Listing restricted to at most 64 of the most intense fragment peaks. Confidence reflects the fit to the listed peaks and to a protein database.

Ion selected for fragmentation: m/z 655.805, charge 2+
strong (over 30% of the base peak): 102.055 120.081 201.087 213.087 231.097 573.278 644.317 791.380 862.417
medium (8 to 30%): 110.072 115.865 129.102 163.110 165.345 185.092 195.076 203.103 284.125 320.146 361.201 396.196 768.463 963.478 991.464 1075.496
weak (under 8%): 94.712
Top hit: [Carbamidomethyl]-RFPDAFAETEA - 75%
Peak identities:
m/z 320.15: y(3)
m/z 361.20: b(2)
m/z 573.28: b(4)
m/z 644.32: b(5)
m/z 791.38: b(6)
m/z 396.20: b(6)²⁺
m/z 862.42: b(7)
m/z 991.46: b(8)
m/z 201.09: y(2)-H2O
m/z 185.09: int(PD-CO)
m/z 203.10: int(ET-CO)
m/z 213.09: int(PD)
m/z 231.10: int(ET)
m/z 284.13: int(PDA)
m/z 102.06: E immonium
m/z 120.08: F immonium

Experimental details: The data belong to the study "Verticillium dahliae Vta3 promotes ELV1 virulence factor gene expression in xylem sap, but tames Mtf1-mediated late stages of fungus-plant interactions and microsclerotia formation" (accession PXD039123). The sample was obtained from Verticillium dahliae JR2. Digested with trypsin. MS used: Q Exactive HF. Multiply charged fragments may be listed at their singly charged m/z, since the data were charge-deconvoluted.